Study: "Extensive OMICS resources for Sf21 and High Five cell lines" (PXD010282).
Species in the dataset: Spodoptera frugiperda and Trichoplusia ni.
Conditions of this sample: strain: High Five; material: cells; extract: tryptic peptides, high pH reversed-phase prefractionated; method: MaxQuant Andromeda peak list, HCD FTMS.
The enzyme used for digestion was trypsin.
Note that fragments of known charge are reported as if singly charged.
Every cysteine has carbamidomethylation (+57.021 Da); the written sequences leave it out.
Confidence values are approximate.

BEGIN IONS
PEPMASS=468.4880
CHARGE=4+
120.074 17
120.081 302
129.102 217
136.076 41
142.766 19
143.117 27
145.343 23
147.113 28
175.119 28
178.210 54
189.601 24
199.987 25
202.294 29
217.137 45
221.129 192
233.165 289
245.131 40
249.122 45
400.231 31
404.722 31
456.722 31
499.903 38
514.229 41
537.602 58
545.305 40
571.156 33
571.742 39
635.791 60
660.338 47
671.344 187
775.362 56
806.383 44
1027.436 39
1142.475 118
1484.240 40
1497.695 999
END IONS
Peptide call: LFIGGIKDDHDDEQLR
Confidence: 0.99
Close rivals: none in contention
Mods: none; Chemical formula: C81H127N23O28; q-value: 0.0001; Order not fixed by the main ion series: L1-F2, G4-I6, D9-H10, E13-L15
Fragment annotation:
1497.695,y13
120.081,immonium F
233.165,a2
1142.475,y9
635.791,y10++
537.602,y14+++
775.362,y6
660.338,y5
514.229,y8++
545.305,y4
571.742,y9++
1027.436,y8
499.903,y13+++
175.119,y1